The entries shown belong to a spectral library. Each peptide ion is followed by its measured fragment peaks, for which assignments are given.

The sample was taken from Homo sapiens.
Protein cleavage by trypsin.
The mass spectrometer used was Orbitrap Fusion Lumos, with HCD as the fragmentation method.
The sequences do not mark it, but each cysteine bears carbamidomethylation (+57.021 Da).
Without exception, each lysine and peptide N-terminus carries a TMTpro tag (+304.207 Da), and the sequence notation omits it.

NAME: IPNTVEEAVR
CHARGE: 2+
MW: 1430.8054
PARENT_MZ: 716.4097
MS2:
[112.72:28],[141.30:12],[141.85:13],[149.46:12],[149.47:12],
[149.48:11],[149.48:15],[149.49:12],[149.49:21],[149.50:15],
[149.50:22],[149.51:20],[149.51:23],[149.52:38],[149.52:37],
[149.53:70],[149.53:55],[149.54:88],[149.54:181],[149.55:151],
[149.55:60],[149.56:72],[149.56:59],[149.57:38],[149.57:37],
[149.58:16],[149.58:24],[149.59:18],[149.59:19],[149.60:19],
[149.60:12],[149.61:17],[149.62:14],[149.63:11],[149.63:11],
[158.09:15] y1-NH3,[175.12:124] y1,[178.41:80],[230.17:36],[248.19:11],
[257.16:20] y2-NH3,[259.09:15],[304.23:23],[305.21:125] cleaved tag,[313.15:24] internal PNT,
[328.20:11] y3-NH3,[345.22:91] y3,[365.73:25],[390.30:240] a1,[394.21:11],
[406.25:25],[412.22:14] internal PNTV,[415.26:22],[417.30:11],[418.30:525] b1,
[474.27:90] y4,[479.78:23],[541.26:22] internal PNTVE,[603.31:16] y5,[629.40:16] b3,
[670.30:27] internal PNTVEE,[694.40:18],[702.38:19] y6,[707.41:28] prec-H2O++,[707.90:21] prec-NH3++,
[712.43:18] b4-H2O,[730.44:50] b4,[741.34:27],[803.43:30] y7,[829.51:39] b5,
[840.41:18],[900.44:18] y8-NH3,[917.47:28] y8,[958.55:31] b6,[970.50:15],
[996.51:16] y9-H2O,[997.50:54] y9-NH3,[1014.52:999] y9,[1087.60:38] b7,[1127.60:38],
[1158.63:25] b8,[1199.64:23],[1202.65:55],[1252.66:13],[1253.65:52],
[1256.66:18],[1257.67:29],[1258.67:34],[1259.67:44],[1269.68:93],
[1270.68:327],[1271.68:403],[1274.69:236],[1275.69:302],[1276.69:420],
[1298.67:16],[1299.67:22],[1302.68:23],[1304.69:22],[1305.69:23]
Posterior probability: 0.99

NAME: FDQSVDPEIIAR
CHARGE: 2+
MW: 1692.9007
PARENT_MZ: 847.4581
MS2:
[157.10:41],[167.08:42],[175.12:125] y1,[178.40:24],[178.40:256],
[178.41:432],[178.42:23],[183.15:169],[185.09:52],[211.14:56],
[227.10:46],[230.17:70],[233.18:26],[246.16:27] y2,[258.11:30],
[264.13:53],[305.21:46] cleaved tag,[319.17:39],[323.23:20],[339.20:95],
[340.19:42] internal PEI,[342.13:19] internal DPE,[359.24:19] y3,[367.23:30],[387.15:22],
[395.23:24],[418.30:28],[424.29:29] a1,[432.26:20],[451.32:54],
[452.28:68] b1,[468.25:35],[472.32:81] y4,[503.29:37],[516.19:19],
[528.79:19],[567.31:133] b2,[597.29:23],[605.40:26],[641.85:37],
[661.46:82],[675.83:18],[679.41:37],[681.39:19] y6-NH3,[682.40:21],
[695.37:38] b3,[698.42:999] y6,[699.88:21],[713.43:336],[747.46:18],
[755.92:28],[782.40:33] b4,[791.46:22],[816.00:27],[826.51:43],
[827.52:50],[838.95:37],[881.47:46] b5,[913.54:114],[914.55:143],
[996.49:283] b6,[997.50:351] b6 isotope,[1000.55:27],[1033.58:37],[1034.59:56],
[1042.59:102],[1043.59:165],[1110.58:30] y10-NH3,[1127.60:53] y10,[1128.61:122],
[1154.62:22],[1171.63:145],[1172.63:268],[1222.59:27] b8,[1223.59:64],
[1242.63:25] y11,[1243.63:68],[1281.68:19],[1282.67:75],[1283.67:92],
[1299.69:106],[1300.69:266],[1336.68:23],[1390.70:26],[1412.77:23],
[1413.78:92],[1465.74:31],[1510.83:77],[1516.75:30],[1520.77:30],
[1522.77:39],[1532.77:51],[1533.77:169],[1533.89:33],[1534.77:218],
[1537.78:125],[1538.79:171],[1539.79:207],[1539.90:18],[1597.86:26]
Posterior probability: 0.99